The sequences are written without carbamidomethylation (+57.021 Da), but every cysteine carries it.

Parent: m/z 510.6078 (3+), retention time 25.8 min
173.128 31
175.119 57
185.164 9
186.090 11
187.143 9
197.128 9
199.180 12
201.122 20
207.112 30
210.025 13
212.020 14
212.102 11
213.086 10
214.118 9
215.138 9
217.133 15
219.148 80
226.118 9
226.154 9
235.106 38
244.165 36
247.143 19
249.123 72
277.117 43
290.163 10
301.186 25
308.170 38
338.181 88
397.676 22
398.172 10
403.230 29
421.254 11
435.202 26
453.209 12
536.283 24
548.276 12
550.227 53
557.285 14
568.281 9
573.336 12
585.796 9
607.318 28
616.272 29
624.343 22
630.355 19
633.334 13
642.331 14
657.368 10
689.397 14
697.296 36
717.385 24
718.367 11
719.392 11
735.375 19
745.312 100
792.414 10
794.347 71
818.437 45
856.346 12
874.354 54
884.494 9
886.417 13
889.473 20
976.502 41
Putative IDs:
* FVIGHSATSGGILDR [0.99]
Monoisotopic mass: 1528.7998 Da; Error: +1.2 ppm; Bond coverage: 11 of 14; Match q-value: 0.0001; Residues whose order the peaks leave open: F1-V2, G11-I12, L13-D14
Annotation: 219.148 a2; 175.119 y1; 818.437 y8; 976.502 y10; 308.170 IGH internal; 403.230 y3; 717.385 y7; 889.473 y9; 630.355 y6; 247.143 b2; 642.331 y13++; 557.285 y11++; 633.334 y13-H2O++; 573.336 y5; 548.276 y11-H2O++; 585.796 y12++

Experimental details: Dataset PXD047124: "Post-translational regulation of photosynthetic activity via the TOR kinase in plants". Sample species: Nicotiana benthamiana. Sample details: material: leaf; treatment: biotin labelling; extract: streptavidin enrichment of biotinylated proteins. Proteins were proteolysed with trypsin. For these measurements the instrument was Q Exactive and fragmentation was done by HCD.